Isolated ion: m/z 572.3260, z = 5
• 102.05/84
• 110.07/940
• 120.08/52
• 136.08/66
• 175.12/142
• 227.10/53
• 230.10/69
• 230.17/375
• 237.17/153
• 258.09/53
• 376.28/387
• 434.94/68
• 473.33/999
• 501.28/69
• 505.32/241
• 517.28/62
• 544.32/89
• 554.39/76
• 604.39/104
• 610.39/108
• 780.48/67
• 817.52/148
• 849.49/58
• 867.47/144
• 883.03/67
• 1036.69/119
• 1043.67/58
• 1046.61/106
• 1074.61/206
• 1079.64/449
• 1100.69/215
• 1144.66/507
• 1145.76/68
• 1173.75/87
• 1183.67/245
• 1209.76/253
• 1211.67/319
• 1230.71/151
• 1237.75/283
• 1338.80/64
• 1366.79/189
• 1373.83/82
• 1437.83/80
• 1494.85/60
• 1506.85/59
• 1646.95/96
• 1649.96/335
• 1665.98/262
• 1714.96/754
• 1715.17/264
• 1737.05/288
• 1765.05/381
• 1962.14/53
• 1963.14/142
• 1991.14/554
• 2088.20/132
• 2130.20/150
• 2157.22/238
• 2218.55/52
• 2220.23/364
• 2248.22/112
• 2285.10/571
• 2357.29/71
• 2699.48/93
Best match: [TMT6plex]-TK[TMT6plex]EPC[Carbamidomethyl]HPK[TMT6plex]VPEPC[Carbamidomethyl]HPK[TMT6plex] (prob. 99%)
Modifications: a TMT 6/10/11-plex tag on the N-terminus, a TMT 6/10/11-plex tag on K2, carbamidomethylation on C5, a TMT 6/10/11-plex tag on K8, carbamidomethylation on C13 and a TMT 6/10/11-plex tag on K16 | Calculated monoisotopic mass: 2856.5914 Da | Share of listed intensity explained: 51% | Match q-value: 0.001 | Measured neutral mass: 2856.594 Da | Order not shown by the fragments: T1-E3, P4-C5, P7-K8, P10-E11
Assignments:
  376.28 y(1)
  473.33 y(2)
  237.17 y(2)^2
  610.39 y(3)
  867.47 y(5)
  1646.95 y(10)
  817.52 b(3)
  1074.61 b(5)
  1211.67 b(6)
  1665.98 b(8)
  1765.05 b(9)
  883.03 b(9)^2
  1991.14 b(11)
  2088.20 b(12)
  2248.22 b(13)
  1046.61 a(5)
  1183.67 a(6)
  1737.05 a(9)
  1963.14 a(11)
  2220.23 a(13)
  554.39 PK[TMT6plex]V internal
  780.48 PK[TMT6plex]VPE internal
  102.05 immonium E
  110.07 immonium H
  230.17 whole tag

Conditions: The analysed material came from Homo sapiens. Sample conditions: material: esophageal biopsy; multiplexed: Barrett's esophagus, paired adjacent normal and non-Barrett's control biopsies. The proteins had been digested by trypsin. Recorded on Q Exactive HF-X. Charge deconvolution was applied to those fragments whose charge was readable.